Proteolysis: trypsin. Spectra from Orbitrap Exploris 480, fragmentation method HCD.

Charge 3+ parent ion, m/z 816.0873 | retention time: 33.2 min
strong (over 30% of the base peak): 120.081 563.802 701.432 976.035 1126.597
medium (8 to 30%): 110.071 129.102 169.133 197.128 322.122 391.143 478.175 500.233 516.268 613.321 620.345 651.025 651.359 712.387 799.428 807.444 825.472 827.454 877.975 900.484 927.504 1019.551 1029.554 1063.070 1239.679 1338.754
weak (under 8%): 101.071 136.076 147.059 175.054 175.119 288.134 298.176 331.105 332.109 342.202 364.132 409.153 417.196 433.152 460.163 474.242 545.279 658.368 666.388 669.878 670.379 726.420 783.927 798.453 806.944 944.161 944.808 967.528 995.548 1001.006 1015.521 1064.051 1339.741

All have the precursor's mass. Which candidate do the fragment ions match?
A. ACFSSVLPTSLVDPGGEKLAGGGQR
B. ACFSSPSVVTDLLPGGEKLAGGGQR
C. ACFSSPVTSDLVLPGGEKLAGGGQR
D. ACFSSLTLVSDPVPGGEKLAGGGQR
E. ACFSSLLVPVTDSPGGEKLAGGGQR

Option C: ACFSSPVTSDLVLPGGEKLAGGGQR.

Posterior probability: 99%
Matched peaks:
m/z 175.119: y1
m/z 474.242: y5
m/z 545.279: y6
m/z 658.368: y7
m/z 1029.554: y11
m/z 1126.597: y12
m/z 563.802: y12^2+
m/z 1239.679: y13
m/z 620.345: y13^2+
m/z 1338.754: y14
m/z 669.878: y14^2+
m/z 726.420: y15^2+
m/z 783.927: y16^2+
m/z 827.454: y17^2+
m/z 877.975: y18^2+
m/z 927.504: y19^2+
m/z 976.035: y20^2+
m/z 1019.551: y21^2+
m/z 1063.070: y22^2+
m/z 175.054: b2
m/z 322.122: b3
m/z 409.153: b4
m/z 1015.521: b21^2+
m/z 967.528: y20-NH3^2+
m/z 391.143: b4-H2O
m/z 478.175: b5-H2O
m/z 147.059: a2
m/z 169.133: int(PV-CO)
m/z 197.128: int(PV)
m/z 298.176: int(PVT)
m/z 417.196: int(TSDL)
m/z 500.233: int(PVTSD)
m/z 613.321: int(PVTSDL)
m/z 101.071: immonium Q
m/z 120.081: immonium F
m/z 670.379: y14^2+ 13C